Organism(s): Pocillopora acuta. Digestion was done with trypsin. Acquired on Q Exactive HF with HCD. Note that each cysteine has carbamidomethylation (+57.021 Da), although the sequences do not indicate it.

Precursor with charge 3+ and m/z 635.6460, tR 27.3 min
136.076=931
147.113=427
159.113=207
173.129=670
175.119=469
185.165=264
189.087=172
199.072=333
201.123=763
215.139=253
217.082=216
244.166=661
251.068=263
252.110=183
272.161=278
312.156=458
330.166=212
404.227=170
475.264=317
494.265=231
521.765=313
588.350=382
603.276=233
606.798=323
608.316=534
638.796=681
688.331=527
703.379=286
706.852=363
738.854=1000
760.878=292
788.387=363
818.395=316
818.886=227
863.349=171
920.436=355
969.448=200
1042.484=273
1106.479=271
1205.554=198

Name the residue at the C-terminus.
It is lysine (K).

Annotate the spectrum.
{"738.854": "y13++", "201.123": "int SL", "638.796": "y11++", "173.129": "int SL-CO", "244.166": "y2", "688.331": "y12++", "312.156": "b3-H2O", "147.113": "y1", "788.387": "y14++", "706.852": "y13-CH4SO++", "199.072": "b2-H2O", "606.798": "y11-CH4SO++", "272.161": "int TVA", "1042.484": "y9-CH4SO", "1106.479": "y9", "603.276": "y10++", "217.082": "b2", "330.166": "b3", "1205.554": "y10", "252.110": "y4-NH3++", "189.087": "a2"}

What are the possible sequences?
ESLVTVAVDEDARM(+15.99)EPK
Reliability: 99%

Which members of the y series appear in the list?
y1, y2, y9, y10, y11, y12, y13 and y14.

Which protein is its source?
Uncharacterized protein (pdam_00012808, A0A3M6T7X9, Pocillopora damicornis), residues 544 to 560 (not unique: other genes encoding it, 2).

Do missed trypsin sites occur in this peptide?
1, located after R13.